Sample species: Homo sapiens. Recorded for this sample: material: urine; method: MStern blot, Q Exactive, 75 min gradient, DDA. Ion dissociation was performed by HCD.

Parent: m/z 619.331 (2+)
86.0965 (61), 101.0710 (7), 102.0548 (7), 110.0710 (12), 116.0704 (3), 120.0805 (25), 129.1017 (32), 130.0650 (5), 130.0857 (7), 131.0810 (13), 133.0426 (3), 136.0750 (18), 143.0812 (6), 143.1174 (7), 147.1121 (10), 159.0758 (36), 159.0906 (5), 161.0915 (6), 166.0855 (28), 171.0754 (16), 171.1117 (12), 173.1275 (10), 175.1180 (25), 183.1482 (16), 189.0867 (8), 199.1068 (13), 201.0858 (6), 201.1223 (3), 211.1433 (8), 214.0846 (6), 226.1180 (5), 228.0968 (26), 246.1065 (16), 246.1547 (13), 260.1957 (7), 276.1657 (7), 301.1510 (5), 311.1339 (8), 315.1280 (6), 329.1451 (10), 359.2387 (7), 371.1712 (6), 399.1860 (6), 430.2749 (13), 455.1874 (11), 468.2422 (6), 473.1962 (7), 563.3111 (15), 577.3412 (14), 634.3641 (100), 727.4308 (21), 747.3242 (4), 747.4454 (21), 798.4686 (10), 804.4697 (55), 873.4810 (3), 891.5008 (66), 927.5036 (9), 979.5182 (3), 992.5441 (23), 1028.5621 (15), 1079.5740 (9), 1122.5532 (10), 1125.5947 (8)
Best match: TGSTSGIGFAIAR (confident)
Molecular formula: C53H88N16O18
Calculated monoisotopic mass: 1236.6463 Da
Share of listed intensity explained: 62%
Bond coverage: 11 of 12
Protein match: Dehydrogenase/reductase SDR family member 2, mitochondrial (DHRS2, Q13268)
Residues: 42-54
Organism: Homo sapiens
Measured neutral mass: 1236.647 Da
Order not shown by the fragments: T1-G2
Matched peaks:
m/z 634.36: y6
m/z 891.50: y9
m/z 86.10: immonium L/I
m/z 804.47: y8
m/z 159.08: b2
m/z 228.10: b3-18
m/z 175.12: y1
m/z 120.08: immonium F
m/z 992.54: y10
m/z 747.45: y7
m/z 246.11: b3
m/z 171.08: int(ST-18)
m/z 577.34: y5
m/z 246.15: y2
m/z 430.27: y4
m/z 131.08: a2
m/z 171.11: int(GI)
m/z 329.15: b4-18
m/z 1079.57: y11
m/z 189.09: int(ST)
m/z 143.12: int(GI-28)
m/z 473.20: b6-18
m/z 359.24: y3
m/z 161.09: int(ST-28)
m/z 873.48: y9-18